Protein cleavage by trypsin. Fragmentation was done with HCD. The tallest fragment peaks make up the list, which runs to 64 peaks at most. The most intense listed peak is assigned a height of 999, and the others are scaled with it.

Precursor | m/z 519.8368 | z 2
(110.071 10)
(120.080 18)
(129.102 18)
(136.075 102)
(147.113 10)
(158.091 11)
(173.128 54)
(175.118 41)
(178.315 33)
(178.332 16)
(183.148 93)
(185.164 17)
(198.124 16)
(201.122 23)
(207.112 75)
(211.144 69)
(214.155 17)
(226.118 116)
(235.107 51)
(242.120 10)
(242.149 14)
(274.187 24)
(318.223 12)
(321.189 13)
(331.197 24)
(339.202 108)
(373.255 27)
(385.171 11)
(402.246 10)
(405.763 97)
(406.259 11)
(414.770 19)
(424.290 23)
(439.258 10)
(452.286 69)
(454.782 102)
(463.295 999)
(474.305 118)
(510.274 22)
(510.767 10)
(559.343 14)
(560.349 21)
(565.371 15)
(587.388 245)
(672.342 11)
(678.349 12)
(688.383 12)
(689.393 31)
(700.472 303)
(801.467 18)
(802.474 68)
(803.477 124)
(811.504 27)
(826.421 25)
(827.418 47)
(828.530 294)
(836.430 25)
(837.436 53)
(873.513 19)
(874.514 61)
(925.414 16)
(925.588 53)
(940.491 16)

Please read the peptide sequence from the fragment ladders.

The neutral mass calculated from the precursor m/z 519.8368 and charge 2+ is 1037.659 Da.

From the C-terminus, the y series, with water plus one proton (19.018) as its origin:
y1 175.118: +156.100 = R
y2 274.187: +99.069 = V
y3 373.255: +99.068 = V
y4 474.305: +101.050 = T
y5 587.388: +113.083 = L/I
y6 700.472: +113.084 = L/I
y7 828.530: +128.058 = Q
y8 925.588: +97.058 = P
MH+ minus the last y ion: 113.08 = L/I

From the N-terminus, the b series, with one proton (1.007) as its origin:
b2 211.144: +210.137 = a gap, perhaps L/I + P
b3 339.202: +128.058 = Q
b4 452.286: +113.084 = L/I
b5 565.371: +113.085 = L/I

Peptide matched to the spectrum: LPQIITVVR, computed mass 1037.660 Da. The mass differences alone cannot distinguish L from I.

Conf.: 99%
Peak assignments:
158.091: y1-NH3
173.128: internal-TV-CO
175.118: y1
183.148: a2
198.124: internal-PQ-CO
201.122: internal-TV
211.144: b2
214.155: internal-QI-CO
226.118: internal-PQ
242.149: internal-QI
274.187: y2
321.189: b3-H2O
339.202: b3
373.255: y3
405.763: y7-H2O++
406.259: y7-NH3++
414.770: y7++
424.290: a4
452.286: b4
454.782: y8-NH3++
463.295: y8++
474.305: y4
565.371: b5
587.388: y5
700.472: y6
811.504: y7-NH3
828.530: y7
925.588: y8